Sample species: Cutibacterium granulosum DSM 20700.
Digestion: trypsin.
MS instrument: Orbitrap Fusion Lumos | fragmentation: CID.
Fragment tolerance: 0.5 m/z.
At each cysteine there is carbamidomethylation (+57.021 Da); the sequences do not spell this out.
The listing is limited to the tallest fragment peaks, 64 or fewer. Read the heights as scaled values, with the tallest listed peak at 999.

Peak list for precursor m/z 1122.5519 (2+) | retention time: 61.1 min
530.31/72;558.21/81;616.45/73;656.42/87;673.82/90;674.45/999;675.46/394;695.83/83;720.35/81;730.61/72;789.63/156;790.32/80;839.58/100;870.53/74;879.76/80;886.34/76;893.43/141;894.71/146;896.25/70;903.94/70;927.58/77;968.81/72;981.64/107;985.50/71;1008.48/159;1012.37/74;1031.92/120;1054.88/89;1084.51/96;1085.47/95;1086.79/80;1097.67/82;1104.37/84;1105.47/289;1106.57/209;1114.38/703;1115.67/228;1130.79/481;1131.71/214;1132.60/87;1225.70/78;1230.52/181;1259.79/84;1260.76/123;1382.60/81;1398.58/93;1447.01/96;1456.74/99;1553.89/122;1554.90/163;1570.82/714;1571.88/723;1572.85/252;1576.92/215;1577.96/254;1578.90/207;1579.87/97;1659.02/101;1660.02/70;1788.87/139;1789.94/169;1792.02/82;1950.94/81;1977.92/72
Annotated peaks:
m/z 656.42: y(5)-H2O
m/z 674.45: y(5)
m/z 675.46: y(5) 13C
m/z 789.63: y(6)
m/z 886.34: b(6)
m/z 894.71: y(15)²⁺
m/z 985.50: b(7)
m/z 1097.67: b(8)-NH3
m/z 1130.79: y(10)
m/z 1131.71: y(10) 13C
m/z 1259.79: y(11)
m/z 1398.58: b(11)
m/z 1553.89: b(13)-NH3
m/z 1570.82: b(13)
m/z 1571.88: b(13) 13C
m/z 1659.02: y(14)
m/z 1660.02: y(14) 13C
m/z 1950.94: y(16)
Peptide candidates:
#1 HRYENWVEGLNGDWLISR 0.99
Modifications: none; Precursor error: +0.9 ppm; Bond coverage: 9 of 17; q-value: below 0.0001; Taxon: Cutibacterium granulosum; Precursor neutral mass: 2243.089 Da; Order not fixed by the main ion series: H1-R2, N5-W6, G9-N11, W14-R18